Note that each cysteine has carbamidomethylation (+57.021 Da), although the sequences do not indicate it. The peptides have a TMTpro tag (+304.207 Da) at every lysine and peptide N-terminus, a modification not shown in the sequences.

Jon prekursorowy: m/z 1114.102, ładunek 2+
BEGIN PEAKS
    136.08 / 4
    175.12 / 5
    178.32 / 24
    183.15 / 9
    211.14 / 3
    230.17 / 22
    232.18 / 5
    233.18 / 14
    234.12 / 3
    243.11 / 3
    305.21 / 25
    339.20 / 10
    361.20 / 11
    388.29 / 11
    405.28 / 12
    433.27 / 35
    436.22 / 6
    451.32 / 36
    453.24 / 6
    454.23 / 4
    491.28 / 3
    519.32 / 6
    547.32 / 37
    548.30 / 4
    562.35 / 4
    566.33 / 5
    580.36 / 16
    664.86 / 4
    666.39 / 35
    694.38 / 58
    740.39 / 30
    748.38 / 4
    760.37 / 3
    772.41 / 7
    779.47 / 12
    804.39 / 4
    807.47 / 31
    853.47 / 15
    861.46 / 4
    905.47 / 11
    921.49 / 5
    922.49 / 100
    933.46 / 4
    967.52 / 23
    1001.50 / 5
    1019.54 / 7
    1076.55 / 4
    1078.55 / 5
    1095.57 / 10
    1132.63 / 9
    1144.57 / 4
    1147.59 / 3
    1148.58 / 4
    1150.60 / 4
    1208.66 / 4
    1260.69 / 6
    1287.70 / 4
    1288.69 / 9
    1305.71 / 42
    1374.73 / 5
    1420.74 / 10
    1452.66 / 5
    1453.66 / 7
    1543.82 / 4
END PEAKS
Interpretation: QNFIDPLQNLCEK (very high)
Chemical formula: C86[13C]14H161N21[15N]4O29S; Explained intensity: 78%; Bond coverage: 12 of 12; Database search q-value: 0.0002; Protein match: Endophilin-A2 (SH3GL1, Q99961); Position in protein: 137-149; Taxon: Homo sapiens; Measured neutral mass: 2226.189 Da
Assigned peaks: 451.32 [y(1) +K] | 580.36 [y(2) +E] | 740.39 [y(3) +C] | 853.47 [y(4) +L] | 967.52 [y(5) +N] | 1095.57 [y(6) +Q] | 1208.66 [y(7) +L] | 1305.71 [y(8) +P] | 1420.74 [y(9) +D] | 433.27 [b(1) +Q] | 547.32 [b(2) +N] | 694.38 [b(3) +F] | 807.47 [b(4) +I] | 922.49 [b(5) +D] | 1019.54 [b(6) +P] | 1132.63 [b(7) +L] | 1260.69 [b(8) +Q] | 1374.73 [b(9) +N] | 562.35 [y(2)-H2O] | 1078.55 [y(6)-NH3] | 1287.70 [y(8)-H2O] | 1288.69 [y(8)-NH3] | 905.47 [b(5)-NH3] | 405.28 [a(1)] | 519.32 [a(2)] | 666.39 [a(3)] | 779.47 [a(4)] | 183.15 [internal PL-CO] | 211.14 [internal PL] | 243.11 [internal QN] | 339.20 [internal PLQ] | 453.24 [internal PLQN] | 454.23 [internal DPLQ] | 566.33 [internal PLQNL] | 305.21 [cleaved tag]

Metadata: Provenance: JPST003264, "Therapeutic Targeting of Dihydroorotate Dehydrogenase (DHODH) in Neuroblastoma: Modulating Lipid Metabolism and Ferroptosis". The sample was taken from Homo sapiens. Sample details: strain: SK-N-BE(2)C; material: cells; medium: DMEM with 10% fetal bovine serum; mixed conditions: Regorafenib vs DMSO vehicle, DHODH shRNA knockdown vs LacZ control; fraction: fraction 7. Protease: trypsin. For these measurements the instrument was Orbitrap Fusion Lumos and fragmentation was done by HCD.